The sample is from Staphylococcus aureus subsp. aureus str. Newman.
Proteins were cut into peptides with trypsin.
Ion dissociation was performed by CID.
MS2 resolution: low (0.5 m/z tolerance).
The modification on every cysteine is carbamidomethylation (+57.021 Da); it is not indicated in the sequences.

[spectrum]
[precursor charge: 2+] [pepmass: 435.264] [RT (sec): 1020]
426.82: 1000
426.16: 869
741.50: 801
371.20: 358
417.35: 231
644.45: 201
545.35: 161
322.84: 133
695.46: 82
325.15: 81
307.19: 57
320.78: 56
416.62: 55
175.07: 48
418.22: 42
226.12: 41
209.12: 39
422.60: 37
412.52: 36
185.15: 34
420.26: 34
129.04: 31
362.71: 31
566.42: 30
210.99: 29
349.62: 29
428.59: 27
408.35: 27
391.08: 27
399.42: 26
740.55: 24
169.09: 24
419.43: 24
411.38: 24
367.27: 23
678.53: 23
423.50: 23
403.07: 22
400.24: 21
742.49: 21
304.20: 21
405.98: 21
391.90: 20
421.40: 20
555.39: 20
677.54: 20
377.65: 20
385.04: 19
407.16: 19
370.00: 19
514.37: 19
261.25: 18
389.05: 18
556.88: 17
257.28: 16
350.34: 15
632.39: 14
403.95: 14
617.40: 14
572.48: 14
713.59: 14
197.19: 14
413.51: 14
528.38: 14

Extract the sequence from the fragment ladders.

Neutral precursor mass: 868.513 Da, from m/z 435.264 at charge 2+.

With water plus a proton (19.018) as the starting point, the y ladder from the C-terminus reads:
y1 175.07: +156.05 = R
y2 304.20: +129.13 = E
y3 417.35: +113.15 = L/I
y4 545.35: +128.00 = K/Q
y5 644.45: +99.10 = V
y6 741.50: +97.05 = P
From the last y ion to the intact peptide (MH+): 128.02 = K/Q

b ions, from the N-terminus, starting at a proton (1.007):
b2 226.12: +225.11 = a gap, perhaps K/Q + P
b3 325.15: +99.03 = V
b5 566.42: +241.27 = a gap, perhaps K/Q + L/I
b6 695.46: +129.04 = E
MH+ less water exceeds the last b ion by 156.05, corresponding to R

The match is KPVQIER (calculated mass 868.513 Da). Caveat: nothing in these steps tells L from I or K from Q.

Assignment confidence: near certain
What each peak is: 426.16: precursor-H2O++; 741.50: y6+; 371.20: y6++; 417.35: y3+; 644.45: y5+; 545.35: y4+; 322.84: y5++; 695.46: b6+; 325.15: b3+; 307.19: b3-H2O+; 175.07: y1+; 418.22: y3+ 13C; 226.12: b2+; 209.12: b2-NH3+; 566.42: b5+; 742.49: y6+ 13C; 304.20: y2+